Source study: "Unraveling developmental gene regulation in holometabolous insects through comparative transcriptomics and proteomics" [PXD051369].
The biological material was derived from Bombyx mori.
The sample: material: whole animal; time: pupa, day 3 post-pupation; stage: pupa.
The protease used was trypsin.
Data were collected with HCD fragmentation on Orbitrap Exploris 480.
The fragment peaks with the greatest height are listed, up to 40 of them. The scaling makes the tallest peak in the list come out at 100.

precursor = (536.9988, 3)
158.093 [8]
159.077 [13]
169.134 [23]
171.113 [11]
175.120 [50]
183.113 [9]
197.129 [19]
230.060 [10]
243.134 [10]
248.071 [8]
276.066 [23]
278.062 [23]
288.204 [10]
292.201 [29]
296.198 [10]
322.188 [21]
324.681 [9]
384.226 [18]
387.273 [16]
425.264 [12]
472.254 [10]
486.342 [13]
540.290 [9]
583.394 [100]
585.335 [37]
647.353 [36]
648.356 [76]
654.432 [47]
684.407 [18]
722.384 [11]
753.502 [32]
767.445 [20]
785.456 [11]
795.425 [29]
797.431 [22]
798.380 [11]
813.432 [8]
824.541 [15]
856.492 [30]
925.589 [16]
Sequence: KASAGGLVTAVAPVVIR
Conf.: very strong
Mods: none
Molecular formula: C72H129N21O20
Calculated monoisotopic mass: 1607.9723 Da
Share of listed intensity explained: 64%
Bonds covered: 11 of 16
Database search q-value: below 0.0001
Taxon: Bombyx mori
Residues whose order the peaks leave open: K1-G6
Explained peaks: y1-NH3 158.09, AS internal 159.08, PV-CO internal 169.13, GL internal 171.11, y1 175.12, b2-NH3 183.11, PV internal 197.13, y2 288.20, y5++ 292.20, PVV internal 296.20, b9-H2O++ 384.23, y3 387.27, b6 472.25, y4 486.34, y5 583.39, b7 585.34, y6 654.43, b8 684.41, y7 753.50, b9-H2O 767.45, b9 785.46, y8 824.54, b10 856.49, y9 925.59